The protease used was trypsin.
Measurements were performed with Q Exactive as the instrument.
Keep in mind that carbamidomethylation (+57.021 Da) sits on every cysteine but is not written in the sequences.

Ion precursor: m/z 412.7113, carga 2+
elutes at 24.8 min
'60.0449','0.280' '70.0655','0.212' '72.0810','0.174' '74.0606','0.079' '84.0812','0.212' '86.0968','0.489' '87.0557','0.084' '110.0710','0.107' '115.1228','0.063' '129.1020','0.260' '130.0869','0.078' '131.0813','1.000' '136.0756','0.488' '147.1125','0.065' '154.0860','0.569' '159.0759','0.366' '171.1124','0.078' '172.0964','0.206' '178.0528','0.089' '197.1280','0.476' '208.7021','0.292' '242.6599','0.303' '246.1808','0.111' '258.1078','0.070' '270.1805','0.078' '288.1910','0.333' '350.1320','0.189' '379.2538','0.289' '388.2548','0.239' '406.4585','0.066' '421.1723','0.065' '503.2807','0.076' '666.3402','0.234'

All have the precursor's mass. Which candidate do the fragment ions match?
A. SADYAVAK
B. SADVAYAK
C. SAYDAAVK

Option C. Matched b and y ions by option: 4 for A, 3 for B and 6 for C.

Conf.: very high
Identified fragments: 147.1125 [y1], 246.1808 [y2], 388.2548 [y4], 503.2807 [y5], 666.3402 [y6], 159.0759 [b2], 129.1020 [y1-H2O], 130.0869 [y1-NH3], 60.0449 [a1], 131.0813 [a2], 171.1124 [internal AV], 258.1078 [internal DAA], 350.1320 [internal AYD], 421.1723 [internal AYDA], 72.0810 [imm V], 84.0812 [imm K-NH3], 136.0756 [imm Y]